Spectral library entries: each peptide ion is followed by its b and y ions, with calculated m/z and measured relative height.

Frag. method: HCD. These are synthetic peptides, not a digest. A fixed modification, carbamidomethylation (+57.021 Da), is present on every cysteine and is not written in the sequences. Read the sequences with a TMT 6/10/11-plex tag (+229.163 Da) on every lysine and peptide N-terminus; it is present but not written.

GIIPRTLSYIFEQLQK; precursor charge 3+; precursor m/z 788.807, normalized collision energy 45
287.192 ... 26 (b1), 376.276 ... 59 (y1), 383.760 ... 9 (b5^2+), 400.276 ... 68 (b2), 490.826 ... 2 (b7^2+), 504.334 ... 36 (y2)
513.360 ... 100 (b3), 534.342 ... 10 (b8^2+), 610.413 ... 3 (b4), 615.874 ... 19 (b9^2+), 617.418 ... 24 (y3), 672.416 ... 21 (b10^2+)
745.477 ... 11 (y4), 745.950 ... 13 (b11^2+), 766.514 ... 3 (b5), 810.472 ... 20 (b12^2+), 874.520 ... 16 (y5), 980.645 ... 2 (b7)
1021.588 ... 10 (y6), 1067.677 ... 5 (b8), 1134.672 ... 4 (y7), 1230.741 ... 11 (b9), 1343.825 ... 4 (b10), 1490.893 ... 3 (b11)
1619.936 ... 4 (b12)

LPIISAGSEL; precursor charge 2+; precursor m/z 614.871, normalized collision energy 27
132.102 ... 7 (y1), 261.145 ... 15 (y2), 343.254 ... 19 (b1), 348.177 ... 11 (y3), 405.198 ... 8 (y4), 440.307 ... 1 (b2)
476.235 ... 10 (y5), 553.391 ... 42 (b3), 563.267 ... 11 (y6), 666.475 ... 100 (b4), 676.351 ... 3 (y7), 753.507 ... 67 (b5)
824.544 ... 42 (b6), 881.566 ... 47 (b7), 886.488 ... 1 (y9), 968.598 ... 40 (b8), 1097.640 ... 14 (b9)

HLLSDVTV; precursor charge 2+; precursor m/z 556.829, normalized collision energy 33
110.071 ... 6 (imm H), 118.086 ... 6 (y1), 219.134 ... 36 (y2), 340.718 ... 5 (b4^2+), 367.229 ... 7 (b1), 398.232 ... 100 (b5^2+)
447.766 ... 10 (b6^2+), 480.313 ... 13 (b2), 498.290 ... 11 (b7^2+), 593.397 ... 17 (b3), 680.429 ... 5 (b4), 795.456 ... 64 (b5)
894.525 ... 25 (b6), 995.572 ... 3 (b7)